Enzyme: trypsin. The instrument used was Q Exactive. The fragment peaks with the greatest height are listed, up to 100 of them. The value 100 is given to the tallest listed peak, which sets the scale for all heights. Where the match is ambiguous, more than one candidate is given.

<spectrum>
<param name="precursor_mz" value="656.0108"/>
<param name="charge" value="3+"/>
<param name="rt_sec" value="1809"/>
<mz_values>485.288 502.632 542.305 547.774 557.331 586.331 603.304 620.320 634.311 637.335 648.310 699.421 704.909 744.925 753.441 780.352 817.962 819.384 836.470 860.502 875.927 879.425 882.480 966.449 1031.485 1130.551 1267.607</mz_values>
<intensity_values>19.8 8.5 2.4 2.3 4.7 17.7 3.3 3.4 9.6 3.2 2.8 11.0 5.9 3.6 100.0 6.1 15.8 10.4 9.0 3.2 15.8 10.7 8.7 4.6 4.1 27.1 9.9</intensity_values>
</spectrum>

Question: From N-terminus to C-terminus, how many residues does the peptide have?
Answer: Residue count: 18.

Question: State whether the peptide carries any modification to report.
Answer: None.

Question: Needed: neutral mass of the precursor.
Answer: Neutral mass: 1965.011 Da; formula: (m/z − 1.00728) × 3.

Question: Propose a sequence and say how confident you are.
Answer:
* DSEEPFGRIVHITPGVGR: almost certain

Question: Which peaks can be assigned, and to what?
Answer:
mz,ion
485.288,y5
586.331,y6
699.421,y7
836.470,y8
704.909,y13(2+)
753.441,y14(2+)
817.962,y15(2+)
882.480,y16(2+)
1031.485,b9
1130.551,b10
1267.607,b11
634.311,b11(2+)
744.925,y14-NH3(2+)

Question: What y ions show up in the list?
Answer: y5, y6, y7, y8, y13, y14, y15 and y16.